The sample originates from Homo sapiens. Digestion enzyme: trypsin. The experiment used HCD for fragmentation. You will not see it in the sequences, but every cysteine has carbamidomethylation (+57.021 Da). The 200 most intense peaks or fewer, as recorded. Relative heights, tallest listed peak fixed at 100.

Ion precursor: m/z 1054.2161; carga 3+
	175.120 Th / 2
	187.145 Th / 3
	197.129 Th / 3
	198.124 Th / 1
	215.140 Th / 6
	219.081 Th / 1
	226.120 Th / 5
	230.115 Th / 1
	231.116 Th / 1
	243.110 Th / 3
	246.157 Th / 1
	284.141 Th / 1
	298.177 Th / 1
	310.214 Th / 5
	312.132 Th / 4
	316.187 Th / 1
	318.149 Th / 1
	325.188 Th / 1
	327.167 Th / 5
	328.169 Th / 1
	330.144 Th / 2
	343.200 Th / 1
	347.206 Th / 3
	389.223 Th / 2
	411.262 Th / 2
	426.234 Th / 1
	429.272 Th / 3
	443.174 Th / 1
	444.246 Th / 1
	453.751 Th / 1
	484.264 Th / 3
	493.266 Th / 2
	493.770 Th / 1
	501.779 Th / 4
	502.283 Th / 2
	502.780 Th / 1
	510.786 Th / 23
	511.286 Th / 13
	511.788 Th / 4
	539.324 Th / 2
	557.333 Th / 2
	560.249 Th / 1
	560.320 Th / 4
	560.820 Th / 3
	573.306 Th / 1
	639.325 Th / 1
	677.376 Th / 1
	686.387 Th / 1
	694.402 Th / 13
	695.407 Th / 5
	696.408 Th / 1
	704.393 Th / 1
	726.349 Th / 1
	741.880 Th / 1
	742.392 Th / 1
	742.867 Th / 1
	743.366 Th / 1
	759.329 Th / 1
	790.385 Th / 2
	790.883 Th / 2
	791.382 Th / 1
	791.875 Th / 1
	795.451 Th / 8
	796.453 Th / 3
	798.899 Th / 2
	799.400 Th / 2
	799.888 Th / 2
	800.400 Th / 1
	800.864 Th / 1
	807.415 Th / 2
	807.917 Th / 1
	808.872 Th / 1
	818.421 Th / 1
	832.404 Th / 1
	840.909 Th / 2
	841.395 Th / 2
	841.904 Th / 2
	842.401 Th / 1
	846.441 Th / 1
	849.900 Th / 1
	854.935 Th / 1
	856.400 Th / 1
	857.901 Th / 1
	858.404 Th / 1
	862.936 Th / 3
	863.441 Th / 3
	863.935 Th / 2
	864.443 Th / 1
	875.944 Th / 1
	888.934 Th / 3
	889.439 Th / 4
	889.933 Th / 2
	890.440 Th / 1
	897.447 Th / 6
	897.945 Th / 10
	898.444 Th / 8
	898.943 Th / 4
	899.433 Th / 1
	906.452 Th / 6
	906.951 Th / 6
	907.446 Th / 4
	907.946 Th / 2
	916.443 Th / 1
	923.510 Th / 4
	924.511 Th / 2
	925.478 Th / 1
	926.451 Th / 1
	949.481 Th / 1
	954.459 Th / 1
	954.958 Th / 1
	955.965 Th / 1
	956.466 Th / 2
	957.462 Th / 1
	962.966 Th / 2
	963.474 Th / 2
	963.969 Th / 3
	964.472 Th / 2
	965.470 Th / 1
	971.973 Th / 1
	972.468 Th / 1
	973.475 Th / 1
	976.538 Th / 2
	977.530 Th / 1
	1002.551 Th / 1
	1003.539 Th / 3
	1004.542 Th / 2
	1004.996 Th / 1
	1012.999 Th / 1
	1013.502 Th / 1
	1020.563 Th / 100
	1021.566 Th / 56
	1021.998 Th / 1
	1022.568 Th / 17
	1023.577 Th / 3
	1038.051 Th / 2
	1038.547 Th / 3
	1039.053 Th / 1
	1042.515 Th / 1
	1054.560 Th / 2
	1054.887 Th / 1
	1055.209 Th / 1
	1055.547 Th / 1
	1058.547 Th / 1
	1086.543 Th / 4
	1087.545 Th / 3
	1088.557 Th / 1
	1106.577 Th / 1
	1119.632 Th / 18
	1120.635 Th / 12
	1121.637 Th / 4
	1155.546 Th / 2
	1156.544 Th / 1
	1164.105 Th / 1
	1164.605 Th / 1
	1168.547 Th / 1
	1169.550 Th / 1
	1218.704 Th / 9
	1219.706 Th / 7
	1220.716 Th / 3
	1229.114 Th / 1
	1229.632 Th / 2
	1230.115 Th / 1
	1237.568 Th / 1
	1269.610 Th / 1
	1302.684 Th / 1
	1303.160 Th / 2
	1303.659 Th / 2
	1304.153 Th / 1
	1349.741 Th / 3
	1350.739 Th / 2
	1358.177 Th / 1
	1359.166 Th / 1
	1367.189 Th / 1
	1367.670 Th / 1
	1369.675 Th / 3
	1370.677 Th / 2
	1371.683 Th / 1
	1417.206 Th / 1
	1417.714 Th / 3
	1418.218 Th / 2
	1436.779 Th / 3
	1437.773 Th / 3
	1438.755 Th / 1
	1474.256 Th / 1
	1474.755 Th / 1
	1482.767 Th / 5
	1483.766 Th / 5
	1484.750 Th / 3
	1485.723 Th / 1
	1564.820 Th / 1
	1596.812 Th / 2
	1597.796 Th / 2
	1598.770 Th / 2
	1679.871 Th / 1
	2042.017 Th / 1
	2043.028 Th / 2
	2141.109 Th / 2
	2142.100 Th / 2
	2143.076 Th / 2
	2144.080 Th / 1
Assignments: y1 = 175.120; y2 = 246.157; y3 = 347.206; y4 = 484.264; y6 = 694.402; y7 = 795.451; y8 = 923.510; y9 = 1020.563; y9++ = 510.786; y10 = 1119.632; y10++ = 560.320; y11 = 1218.704; y12 = 1349.741; y13 = 1436.779; y14 = 1564.820; y18++ = 1038.051; y19++ = 1106.577; y21++ = 1229.114; y24++ = 1417.206; b2 = 215.140; b4 = 429.272; b5 = 557.333; b8 = 949.481; b9 = 1086.543; b11 = 1369.675; b12 = 1482.767; b12++ = 741.880; b13 = 1596.812; b13++ = 798.899; b14++ = 862.936; b15++ = 906.452; b16++ = 971.973; b17 = 2042.017; y6-NH3 = 677.376; y7-H2O++ = 389.223; y9-H2O = 1002.551; y9-NH3 = 1003.539; y9-H2O++ = 501.779; y23-NH3++ = 1358.177; b2-H2O = 197.129; b3-H2O = 310.214; b4-H2O = 411.262; b5-H2O = 539.324; b6-H2O = 686.387; b7-NH3 = 818.421; b15-H2O++ = 897.447; b15-NH3++ = 897.945; b16-H2O++ = 962.966; b17-NH3++ = 1012.999; b26-H2O++ = 1484.750; a2 = 187.145; a9 = 1058.547; PQ-CO internal = 198.124; SM internal = 219.081; PQ internal = 226.120; TQ internal = 230.115; MV internal = 231.116; NQ internal = 243.110; PW internal = 284.141; TIT-H2O internal = 298.177; NQS-H2O internal = 312.132; TIT internal = 316.187; SMV internal = 318.149; VPQ internal = 325.188; PQT internal = 327.167; NQS internal = 330.144; ITQ internal = 343.200; VPQT internal = 426.234; TITQ internal = 444.246; PWINQ internal = 639.325; PQT internal M+1 = 328.169; y9-H2O++ M+1 = 502.283; y9++ M+1 = 511.286; y9++ M+2 = 511.788; y10++ M+1 = 560.820; y6 M+1 = 695.407; y6 M+2 = 696.408; y7 M+1 = 796.453; b13++ M+1 = 799.400; b14++ M+1 = 863.441; b15-NH3++ M+1 = 898.444; b15-NH3++ M+2 = 898.943; b15++ M+1 = 906.951; b15++ M+2 = 907.446; b15++ M+3 = 907.946; y8 M+1 = 924.511; b16-H2O++ M+1 = 963.474; b16-H2O++ M+2 = 963.969; b16-H2O++ M+3 = 964.472; b16++ M+1 = 972.468; y9-NH3 M+1 = 1004.542; b17-NH3++ M+1 = 1013.502; y9 M+1 = 1021.566; y9 M+2 = 1022.568; y9 M+3 = 1023.577; y18++ M+1 = 1038.547; y18++ M+2 = 1039.053; b9 M+1 = 1087.545; b9 M+2 = 1088.557; y10 M+1 = 1120.635; y10 M+2 = 1121.637; y11 M+1 = 1219.706; y11 M+2 = 1220.716; y12 M+1 = 1350.739; b11 M+1 = 1370.677; b11 M+2 = 1371.683; y24++ M+1 = 1417.714; y24++ M+2 = 1418.218; y13 M+1 = 1437.773; b12 M+1 = 1483.766; b17 M+1 = 2043.028
Shortlist:
1) LTITQFMNHPWINQSMVVPQTPLHTAR, probability 99%
PTMs: none
Elemental formula: C142H222N40O38S2
Precursor mass error: +4.9 ppm
Explained intensity: 81%
Bonds covered: 22 of 26
Protein match: MAP kinase-activated protein kinase 3 (MAPKAPK3, Q16644)